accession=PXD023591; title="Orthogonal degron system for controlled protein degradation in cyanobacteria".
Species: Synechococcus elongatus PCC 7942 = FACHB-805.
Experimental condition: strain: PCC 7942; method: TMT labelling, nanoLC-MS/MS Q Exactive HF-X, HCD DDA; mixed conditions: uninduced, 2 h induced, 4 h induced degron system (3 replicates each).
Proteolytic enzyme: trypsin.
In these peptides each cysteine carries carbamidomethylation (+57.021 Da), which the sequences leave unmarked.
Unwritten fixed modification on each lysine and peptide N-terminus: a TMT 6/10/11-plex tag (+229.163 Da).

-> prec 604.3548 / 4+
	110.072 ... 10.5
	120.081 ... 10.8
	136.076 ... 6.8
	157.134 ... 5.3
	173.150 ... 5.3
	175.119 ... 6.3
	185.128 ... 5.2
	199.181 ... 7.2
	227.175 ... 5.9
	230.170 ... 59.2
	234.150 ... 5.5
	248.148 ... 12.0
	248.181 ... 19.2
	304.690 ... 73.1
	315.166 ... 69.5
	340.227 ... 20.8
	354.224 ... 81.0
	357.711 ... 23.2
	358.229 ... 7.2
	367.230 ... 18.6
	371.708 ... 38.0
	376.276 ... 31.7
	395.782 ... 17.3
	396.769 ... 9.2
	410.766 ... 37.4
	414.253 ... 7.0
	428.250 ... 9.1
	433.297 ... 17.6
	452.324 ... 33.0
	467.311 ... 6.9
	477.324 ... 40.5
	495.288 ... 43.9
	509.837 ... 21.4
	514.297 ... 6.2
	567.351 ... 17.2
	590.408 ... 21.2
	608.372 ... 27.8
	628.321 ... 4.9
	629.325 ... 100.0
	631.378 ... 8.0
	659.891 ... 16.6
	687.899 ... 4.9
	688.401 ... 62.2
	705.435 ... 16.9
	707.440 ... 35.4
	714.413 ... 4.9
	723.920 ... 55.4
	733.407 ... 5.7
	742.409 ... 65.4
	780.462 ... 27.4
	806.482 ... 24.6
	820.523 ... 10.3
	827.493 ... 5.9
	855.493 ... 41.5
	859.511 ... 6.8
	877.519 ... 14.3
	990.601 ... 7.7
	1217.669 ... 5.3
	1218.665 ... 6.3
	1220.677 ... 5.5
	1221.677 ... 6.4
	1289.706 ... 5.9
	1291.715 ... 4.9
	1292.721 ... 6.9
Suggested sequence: HFDILLAGGQDDLKGK (confidence 99%)
Precursor mass error: -1.5 ppm | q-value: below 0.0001 | Protein match: Serine--glyoxylate transaminase (Synpcc7942_0191, Q31RU6) | Protein's organism: Synechococcus elongatus | Measured neutral mass: 2413.390 Da | Order not fixed by the main ion series: none
Peaks accounted for: y1 376.276, y2 433.297, y3++ 395.782, y4++ 452.324, y5++ 509.837, y5+++ 340.227, y6++ 567.351, y7++ 631.378, y8++ 659.891, y9++ 688.401, y10++ 723.920, y11++ 780.462, b1 367.230, b2 514.297, b3 629.325, b3++ 315.166, b4 742.409, b4++ 371.708, b5 855.493, b5++ 428.250, a4 714.413, a5 827.493, int(LA-CO) 157.134, int(LA) 185.128, int(IL-CO) 199.181, int(IL) 227.175, Imm-H 110.072, Imm-F 120.081, tag ion 230.170